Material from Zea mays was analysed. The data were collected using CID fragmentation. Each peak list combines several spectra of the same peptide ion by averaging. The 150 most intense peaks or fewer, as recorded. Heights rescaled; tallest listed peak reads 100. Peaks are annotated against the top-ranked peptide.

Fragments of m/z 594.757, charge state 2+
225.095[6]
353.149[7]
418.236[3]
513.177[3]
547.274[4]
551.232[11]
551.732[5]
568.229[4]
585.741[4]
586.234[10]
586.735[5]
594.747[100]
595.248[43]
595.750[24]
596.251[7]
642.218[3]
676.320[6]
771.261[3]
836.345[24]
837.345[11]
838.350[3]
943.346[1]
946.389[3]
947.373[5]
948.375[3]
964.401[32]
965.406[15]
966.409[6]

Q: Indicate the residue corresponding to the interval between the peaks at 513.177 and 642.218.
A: A difference of 129.041 is observed; it matches glutamate (E), residue mass 129.043.

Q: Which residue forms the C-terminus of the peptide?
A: R, arginine.

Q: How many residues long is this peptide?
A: A total of 10 residues.

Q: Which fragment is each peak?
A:
m/z 225.095: b2+
m/z 353.149: b3+
m/z 418.236: y4+
m/z 513.177: b4+
m/z 547.274: y5+
m/z 551.232: y9++
m/z 551.732: y9++ iso1
m/z 585.741: parent-H2O++
m/z 586.234: parent-NH3++
m/z 586.735: parent-NH3++ iso1
m/z 594.747: parent++
m/z 595.248: parent++ iso1
m/z 595.750: parent++ iso2
m/z 596.251: parent++ iso3
m/z 642.218: b5+
m/z 676.320: y6+
m/z 771.261: b6+
m/z 836.345: y7+
m/z 837.345: y7+ iso1
m/z 838.350: y7+ iso2
m/z 943.346: b8+
m/z 946.389: y8-H2O+
m/z 947.373: y8-NH3+
m/z 948.375: y8-NH3+ iso1
m/z 964.401: y8+
m/z 965.406: y8+ iso1
m/z 966.409: y8+ iso2

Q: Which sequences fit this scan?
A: SHQC(cam)EETAAR (prob. 0.99)

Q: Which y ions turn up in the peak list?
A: y4, y5, y6, y7, y8 and y9.

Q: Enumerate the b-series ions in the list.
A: b2, b3, b4, b5, b6 and b8.